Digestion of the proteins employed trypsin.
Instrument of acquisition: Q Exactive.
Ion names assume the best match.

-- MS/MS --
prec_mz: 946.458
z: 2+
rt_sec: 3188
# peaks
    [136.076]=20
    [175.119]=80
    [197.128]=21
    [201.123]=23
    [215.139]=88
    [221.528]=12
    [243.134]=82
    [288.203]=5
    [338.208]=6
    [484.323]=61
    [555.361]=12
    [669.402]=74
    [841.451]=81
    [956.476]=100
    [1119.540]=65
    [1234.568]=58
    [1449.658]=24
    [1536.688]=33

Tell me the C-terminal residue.
R, that is, arginine.

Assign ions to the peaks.
175.12 (y1); 288.20 (y2); 484.32 (y4); 555.36 (y5); 669.40 (y6); 841.45 (y8); 956.48 (y9); 1119.54 (y10); 1234.57 (y11); 1449.66 (y13); 1536.69 (y14); 243.13 (b2); 338.21 (b3-H2O); 215.14 (a2); 197.13 (int(PV)); 201.12 (int(LS)); 136.08 (imm. Y)

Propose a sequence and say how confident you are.
ELLSSQDYDGDNAPVIR (99%)